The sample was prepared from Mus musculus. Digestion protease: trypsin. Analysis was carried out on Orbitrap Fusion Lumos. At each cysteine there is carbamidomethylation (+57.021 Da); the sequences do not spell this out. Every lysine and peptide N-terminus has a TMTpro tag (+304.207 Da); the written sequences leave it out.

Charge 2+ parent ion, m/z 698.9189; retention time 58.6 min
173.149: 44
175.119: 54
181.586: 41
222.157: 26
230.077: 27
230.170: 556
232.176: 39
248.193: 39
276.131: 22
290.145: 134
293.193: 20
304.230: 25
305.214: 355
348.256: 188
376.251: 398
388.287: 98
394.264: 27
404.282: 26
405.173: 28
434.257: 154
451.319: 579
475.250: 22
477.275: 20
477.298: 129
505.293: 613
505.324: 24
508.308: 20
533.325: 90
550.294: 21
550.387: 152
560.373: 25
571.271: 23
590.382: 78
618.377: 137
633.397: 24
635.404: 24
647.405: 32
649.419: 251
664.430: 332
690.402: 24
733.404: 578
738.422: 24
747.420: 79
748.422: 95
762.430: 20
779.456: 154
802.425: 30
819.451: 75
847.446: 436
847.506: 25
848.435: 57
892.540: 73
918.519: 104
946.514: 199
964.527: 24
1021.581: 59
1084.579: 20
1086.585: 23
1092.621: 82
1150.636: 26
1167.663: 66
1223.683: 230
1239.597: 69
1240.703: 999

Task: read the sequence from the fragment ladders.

Precursor: m/z 698.9189; charge: 2+; neutral mass: 1395.823 Da.

y ions: C-terminus first, starting mass water plus a proton (19.018):
y1 451.319: +432.301 = K(+304.21)
y2 550.387: +99.068 = V
y3 664.430: +114.043 = N
y4 779.456: +115.026 = D
y5 892.540: +113.084 = L/I
y6 1021.581: +129.041 = E
Difference between MH+ and the last y ion: 375.25 = A with the terminal +304.21

For the b series, read from the N-terminus and start from a proton (1.007):
b1 376.251: +375.244 = A with the terminal +304.21
b2 505.293: +129.042 = E
b3 618.377: +113.084 = L/I
b4 733.404: +115.027 = D
b5 847.446: +114.042 = N
b6 946.514: +99.068 = V
Final b -> MH+ less water: 432.31 = K(+304.21)

We match the spectrum to AEIDNVK, calculated mass 1395.822 Da. Telling L from I takes more than these masses.

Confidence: secure
Ion assignments: 230.077: internal DN, 305.214: cleaved tag, 348.256: a1, 376.251: b1, 451.319: y1, 477.298: a2, 505.293: b2, 550.387: y2, 590.382: a3, 618.377: b3, 647.405: y3-NH3, 664.430: y3, 690.402: precursor-NH3(2+), 733.404: b4, 762.430: y4-NH3, 779.456: y4, 819.451: a5, 847.446: b5, 892.540: y5, 918.519: a6, 946.514: b6, 1021.581: y6